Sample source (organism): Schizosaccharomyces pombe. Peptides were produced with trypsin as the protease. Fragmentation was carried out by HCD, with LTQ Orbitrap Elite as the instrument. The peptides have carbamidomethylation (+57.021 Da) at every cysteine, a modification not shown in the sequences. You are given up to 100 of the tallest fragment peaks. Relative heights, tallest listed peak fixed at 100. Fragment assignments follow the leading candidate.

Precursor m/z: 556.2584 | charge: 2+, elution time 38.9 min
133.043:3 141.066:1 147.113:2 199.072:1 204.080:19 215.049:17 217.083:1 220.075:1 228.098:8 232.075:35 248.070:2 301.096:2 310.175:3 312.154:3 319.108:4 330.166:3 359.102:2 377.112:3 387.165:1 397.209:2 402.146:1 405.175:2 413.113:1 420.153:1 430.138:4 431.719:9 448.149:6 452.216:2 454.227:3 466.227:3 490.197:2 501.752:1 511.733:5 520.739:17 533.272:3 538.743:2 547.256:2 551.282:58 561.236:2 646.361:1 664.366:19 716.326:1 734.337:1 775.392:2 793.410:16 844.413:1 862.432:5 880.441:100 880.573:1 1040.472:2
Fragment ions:
y1: 147.113
y2: 310.175
y3: 397.209
y4: 454.227
y5: 551.282
y6: 664.366
y7: 793.410
y8: 880.441
y9: 1040.472
y9^2: 520.739
b2: 232.075
b3: 319.108
b4: 448.149
b5: 561.236
y5-18: 533.272
y6-18: 646.361
y7-18: 775.392
y8-18: 862.432
y8-18^2: 431.719
y9-18^2: 511.733
b3-18: 301.096
b4-18: 430.138
a2: 204.080
a4: 420.153
precursor-18^2: 547.256
internal SE-18: 199.072
internal SE: 217.083
internal CS-28: 220.075
internal CS: 248.070
internal SEL-18: 312.154
internal SEL: 330.166
internal CSE-18: 359.102
internal CSE: 377.112
internal PGSY: 405.175
internal CSEL: 490.197
C(cam) immonium: 133.043
Putative IDs:
* ACSELPGSYK (0.99)
Elemental formula: C47H74N12O17S | Backbone bonds with an ion: 9 of 9 | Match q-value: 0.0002 | Source protein: Pre-mRNA-splicing factor cwf3 (cwf3, Q9P7R9) | Organism: Schizosaccharomyces pombe | Measured neutral mass: 1110.502 Da | Order not shown by the fragments: none